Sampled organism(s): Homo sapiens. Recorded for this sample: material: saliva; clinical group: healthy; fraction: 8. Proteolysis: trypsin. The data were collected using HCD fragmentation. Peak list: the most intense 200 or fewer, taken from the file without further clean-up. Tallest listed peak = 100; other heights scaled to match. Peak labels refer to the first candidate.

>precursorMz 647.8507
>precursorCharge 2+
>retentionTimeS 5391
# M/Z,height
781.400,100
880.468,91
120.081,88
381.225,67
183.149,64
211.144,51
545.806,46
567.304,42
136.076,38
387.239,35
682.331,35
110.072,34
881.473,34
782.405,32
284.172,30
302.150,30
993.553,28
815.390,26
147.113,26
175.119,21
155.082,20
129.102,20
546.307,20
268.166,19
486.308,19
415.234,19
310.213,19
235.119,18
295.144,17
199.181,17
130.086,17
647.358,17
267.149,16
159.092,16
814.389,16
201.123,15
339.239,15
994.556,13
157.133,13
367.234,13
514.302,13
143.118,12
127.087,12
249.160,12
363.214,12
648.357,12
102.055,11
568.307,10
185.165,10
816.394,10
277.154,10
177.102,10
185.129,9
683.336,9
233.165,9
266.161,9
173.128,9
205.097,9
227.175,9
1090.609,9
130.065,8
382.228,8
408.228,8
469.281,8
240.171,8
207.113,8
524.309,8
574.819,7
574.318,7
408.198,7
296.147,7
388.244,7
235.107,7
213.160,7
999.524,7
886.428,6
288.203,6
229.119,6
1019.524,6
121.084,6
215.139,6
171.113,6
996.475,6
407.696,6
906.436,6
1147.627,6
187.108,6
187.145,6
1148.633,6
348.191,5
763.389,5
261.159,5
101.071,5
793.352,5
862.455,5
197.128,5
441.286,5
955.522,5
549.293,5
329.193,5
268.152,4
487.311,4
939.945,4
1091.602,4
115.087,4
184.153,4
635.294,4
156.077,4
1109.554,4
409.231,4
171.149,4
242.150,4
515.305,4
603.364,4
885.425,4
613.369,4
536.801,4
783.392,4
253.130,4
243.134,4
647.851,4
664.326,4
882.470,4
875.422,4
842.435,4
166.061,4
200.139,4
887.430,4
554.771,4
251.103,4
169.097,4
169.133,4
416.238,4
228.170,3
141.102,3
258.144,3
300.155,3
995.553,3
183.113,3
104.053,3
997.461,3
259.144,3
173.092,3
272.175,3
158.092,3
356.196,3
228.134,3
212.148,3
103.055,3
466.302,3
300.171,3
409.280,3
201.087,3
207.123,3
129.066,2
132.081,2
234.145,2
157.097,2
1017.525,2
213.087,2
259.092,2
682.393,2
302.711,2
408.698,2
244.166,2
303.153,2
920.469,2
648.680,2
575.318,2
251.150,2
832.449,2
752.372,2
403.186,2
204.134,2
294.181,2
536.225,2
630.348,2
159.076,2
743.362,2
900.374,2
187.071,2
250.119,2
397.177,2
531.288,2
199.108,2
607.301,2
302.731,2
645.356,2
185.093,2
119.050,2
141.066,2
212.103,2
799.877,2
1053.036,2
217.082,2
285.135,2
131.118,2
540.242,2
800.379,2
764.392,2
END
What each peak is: [(147.113, "y1 +K"), (284.172, "y2 +H"), (381.225, "y3 +P"), (567.304, "y4 +W"), (682.331, "y5 +D"), (781.400, "y6 +V"), (880.468, "y7 +V"), (993.553, "y8 +L"), (1090.609, "y9 +P"), (545.806, "y9++"), (1147.627, "y10 +G"), (574.318, "y10++"), (205.097, "b2 +FG"), (302.150, "b3 +P"), (415.234, "b4 +L"), (514.302, "b5 +V"), (613.369, "b6 +V"), (129.102, "y1-H2O"), (130.086, "y1-NH3"), (266.161, "y2-H2O"), (363.214, "y3-H2O"), (549.293, "y4-H2O"), (664.326, "y5-H2O"), (763.389, "y6-H2O"), (862.455, "y7-H2O"), (536.801, "y9-H2O++"), (177.102, "a2"), (387.239, "a4"), (486.308, "a5"), (647.851, "p++"), (127.087, "int. GP-CO"), (155.082, "int. GP"), (183.149, "int. PL-CO"), (185.165, "int. LV-CO"), (207.123, "int. PH-CO"), (211.144, "int. PL"), (213.160, "int. LV"), (235.119, "int. PH"), (268.166, "int. GPL"), (310.213, "int. PLV"), (367.234, "int. GPLV"), (409.280, "int. PLVV"), (524.309, "int. PLVVD"), (536.225, "int. DWPH"), (110.072, "H immonium"), (120.081, "F immonium"), (159.092, "W immonium"), (121.084, "F immonium 13C"), (184.153, "int. PL-CO 13C"), (212.148, "int. PL 13C"), (303.153, "b3 13C"), (382.228, "y3 13C"), (388.244, "a4 13C"), (416.238, "b4 13C"), (487.311, "a5 13C"), (515.305, "b5 13C"), (546.307, "y9++ 13C"), (568.307, "y4 13C"), (574.819, "y10++ 13C"), (575.318, "y10++ 13C2"), (683.336, "y5 13C"), (764.392, "y6-H2O 13C"), (782.405, "y6 13C"), (881.473, "y7 13C"), (882.470, "y7 13C2"), (994.556, "y8 13C"), (995.553, "y8 13C2"), (1148.633, "y10 13C")]
Ranking:
#1 FGPLVVDWPHK: 99%
Calculated monoisotopic mass: 1293.6870 Da
Error: -0.1 ppm
Share of listed intensity explained: 64%
Cleavages seen: 10 of 10
Stretches of unproven order: none